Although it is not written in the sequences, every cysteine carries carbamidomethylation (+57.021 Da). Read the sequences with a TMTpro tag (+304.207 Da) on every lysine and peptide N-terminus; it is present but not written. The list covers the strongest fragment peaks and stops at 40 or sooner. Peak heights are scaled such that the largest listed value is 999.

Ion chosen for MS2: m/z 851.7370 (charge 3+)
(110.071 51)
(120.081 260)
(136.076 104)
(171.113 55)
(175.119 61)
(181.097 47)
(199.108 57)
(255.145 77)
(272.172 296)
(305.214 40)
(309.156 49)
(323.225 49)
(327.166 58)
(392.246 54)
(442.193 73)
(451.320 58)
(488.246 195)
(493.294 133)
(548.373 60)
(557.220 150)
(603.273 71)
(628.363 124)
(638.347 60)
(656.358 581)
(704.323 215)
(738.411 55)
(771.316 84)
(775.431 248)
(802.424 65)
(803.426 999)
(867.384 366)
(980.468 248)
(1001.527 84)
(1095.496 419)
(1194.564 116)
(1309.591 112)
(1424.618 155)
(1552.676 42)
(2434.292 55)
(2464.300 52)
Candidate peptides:
#1 STYFPTQDDVDLYTDSEPR (confidence 99%)
Modified residues: only the fixed ones
Formula: C106[13C]7H166N24[15N]2O41
Matched intensity: 91%
Bonds covered: 16 of 18
Protein match: Spermatogenesis-associated protein 2 (Spata2, Q66HP6)
Organism: Rattus norvegicus
Measured neutral mass: 2552.189 Da
Residues the ladder does not order: P5-T6, S16-E17
Explained peaks:
(110.071 51) = none
(120.081 260) = imm. F
(136.076 104) = imm. Y
(171.113 55) = internal PT-CO
(175.119 61) = y1
(181.097 47) = internal PT-H2O
(199.108 57) = internal PT
(255.145 77) = y2-NH3
(272.172 296) = y2
(305.214 40) = intact tag
(309.156 49) = internal PTQ-H2O
(323.225 49) = none
(327.166 58) = internal PTQ
(392.246 54) = b1
(442.193 73) = internal PTQD
(451.320 58) = none
(488.246 195) = y4
(493.294 133) = b2
(548.373 60) = none
(557.220 150) = internal PTQDD
(603.273 71) = y5
(628.363 124) = a3
(638.347 60) = b3-H2O
(656.358 581) = b3
(704.323 215) = y6
(738.411 55) = none
(771.316 84) = none
(775.431 248) = a4
(802.424 65) = none
(803.426 999) = b4
(867.384 366) = y7
(980.468 248) = y8
(1001.527 84) = b6
(1095.496 419) = y9
(1194.564 116) = y10
(1309.591 112) = y11
(1424.618 155) = y12
(1552.676 42) = y13
(2434.292 55) = none
(2464.300 52) = none

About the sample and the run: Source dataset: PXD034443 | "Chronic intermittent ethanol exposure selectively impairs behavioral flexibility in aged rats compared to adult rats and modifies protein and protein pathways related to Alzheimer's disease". In terms of species, the sample is from Rattus norvegicus. The sample: material: hippocampus; time: young adult (8 weeks old at start); tmt mix: ethanol gavage and water gavage rats; fraction: 13. Enzymatic digestion was performed using trypsin. Tandem mass spectra were obtained on Q Exactive HF.